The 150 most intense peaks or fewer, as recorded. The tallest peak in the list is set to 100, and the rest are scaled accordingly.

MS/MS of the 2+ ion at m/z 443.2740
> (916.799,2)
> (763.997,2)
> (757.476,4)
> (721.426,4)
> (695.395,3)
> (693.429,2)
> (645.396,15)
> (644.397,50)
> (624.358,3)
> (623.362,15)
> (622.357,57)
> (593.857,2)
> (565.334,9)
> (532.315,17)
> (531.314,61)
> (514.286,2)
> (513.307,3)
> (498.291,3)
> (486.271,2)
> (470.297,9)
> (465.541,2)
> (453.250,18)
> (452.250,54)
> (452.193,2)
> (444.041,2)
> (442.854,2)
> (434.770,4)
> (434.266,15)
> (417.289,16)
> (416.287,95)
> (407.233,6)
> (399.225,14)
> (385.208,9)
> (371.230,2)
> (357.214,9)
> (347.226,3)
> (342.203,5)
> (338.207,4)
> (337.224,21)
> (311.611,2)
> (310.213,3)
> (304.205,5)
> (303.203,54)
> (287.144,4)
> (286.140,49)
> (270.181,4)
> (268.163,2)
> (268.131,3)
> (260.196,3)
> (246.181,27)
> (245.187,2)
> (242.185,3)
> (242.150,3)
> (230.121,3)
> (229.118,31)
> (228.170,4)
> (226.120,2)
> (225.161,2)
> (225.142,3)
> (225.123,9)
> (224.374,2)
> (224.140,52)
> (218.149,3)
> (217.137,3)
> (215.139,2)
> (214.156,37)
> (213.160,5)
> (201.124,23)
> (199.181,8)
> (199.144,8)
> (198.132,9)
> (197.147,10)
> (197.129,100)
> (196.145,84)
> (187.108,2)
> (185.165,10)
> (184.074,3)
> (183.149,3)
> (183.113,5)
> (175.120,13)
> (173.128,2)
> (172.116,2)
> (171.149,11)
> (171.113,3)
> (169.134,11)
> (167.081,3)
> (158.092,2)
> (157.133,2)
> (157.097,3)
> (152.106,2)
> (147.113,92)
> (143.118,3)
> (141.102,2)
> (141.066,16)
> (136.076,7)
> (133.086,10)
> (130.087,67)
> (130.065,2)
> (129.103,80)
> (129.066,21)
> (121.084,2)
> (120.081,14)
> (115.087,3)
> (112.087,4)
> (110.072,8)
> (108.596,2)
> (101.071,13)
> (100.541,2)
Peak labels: 101.071 -> a1+, 129.103 -> y1-H2O+, 130.087 -> y1-NH3+, 147.113 -> y1+, 214.156 -> a2+, 224.140 -> b2-H2O+, 225.123 -> b2-NH3+, 225.142 -> b2-H2O+ isotope, 242.150 -> b2+, 337.224 -> b3-H2O+, 338.207 -> b3-NH3+, 347.226 -> y3+, 385.208 -> internal PSIS, 434.266 -> y4+, 513.307 -> y5-H2O+, 514.286 -> y5-NH3+, 531.314 -> y5+, 532.315 -> y5+ isotope, 644.397 -> y6+, 645.396 -> y6+ isotope, 721.426 -> b7-H2O+, 757.476 -> y7+
Rank 1: QLIPSISK
Confidence: 95%
Other contenders: none
Bond coverage: 6 of 7 | Taxon: Neurospora crassa | Precursor neutral mass: 884.533 Da | Order not shown by the fragments: I6-S7

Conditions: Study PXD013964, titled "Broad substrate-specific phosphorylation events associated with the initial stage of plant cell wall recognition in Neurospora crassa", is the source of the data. The sample was obtained from Neurospora crassa. Sample conditions: strain: FGSC 2489; genotype: wild type; medium: Vogel's salts, pre-grown on 2% sucrose; treatment: D-galacturonic acid + L-rhamnose; dose: 1 mM each; time: 2 minute. Cleaved with trypsin. The experiment used Q Exactive as its mass spectrometer.